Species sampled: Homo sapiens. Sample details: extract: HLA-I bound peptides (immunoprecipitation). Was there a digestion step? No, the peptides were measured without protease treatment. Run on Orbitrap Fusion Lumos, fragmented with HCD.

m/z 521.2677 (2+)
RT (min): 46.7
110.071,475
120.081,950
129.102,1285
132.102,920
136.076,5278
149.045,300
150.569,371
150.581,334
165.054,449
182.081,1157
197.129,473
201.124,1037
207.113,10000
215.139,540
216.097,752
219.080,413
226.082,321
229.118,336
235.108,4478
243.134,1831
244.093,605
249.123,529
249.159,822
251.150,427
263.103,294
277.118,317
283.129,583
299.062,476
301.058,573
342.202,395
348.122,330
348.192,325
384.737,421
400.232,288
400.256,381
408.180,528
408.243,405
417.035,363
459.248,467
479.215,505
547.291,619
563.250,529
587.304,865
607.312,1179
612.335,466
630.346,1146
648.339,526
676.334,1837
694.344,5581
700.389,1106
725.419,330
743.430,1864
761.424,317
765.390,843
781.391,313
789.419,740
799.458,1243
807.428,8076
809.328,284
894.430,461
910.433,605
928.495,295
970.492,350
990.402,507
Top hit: AYLSKAM[Oxidation]EI (99%)
PTMs: oxidation on M7 | Formula: C46H76N10O15S | Calculated mass: 1040.5212 Da | Precursor mass error: -0.4 ppm | Matched intensity: 67% | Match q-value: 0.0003 | Protein match: Serine/threonine-protein kinase RIO1 (RIOK1, Q9BRS2) | Precursor neutral mass: 1040.521 Da
Explained peaks: 207.113 a2; 807.428 y7; 694.344 y6; 136.076 Imm-Y; 235.108 b2; 743.430 y7-CH4SO; 676.334 y6-H2O; 243.134 y2-H2O; 607.312 y5; 630.346 y6-CH4SO; 201.124 int(LS); 132.102 y1; 789.419 y7-H2O; 910.433 b8; 408.180 y3; 479.215 y4; 219.080 int(AM[Oxidation]); 400.256 int(LSKA); 970.492 y8; 348.122 int(AM[Oxidation]E); 348.192 b3; 781.391 b7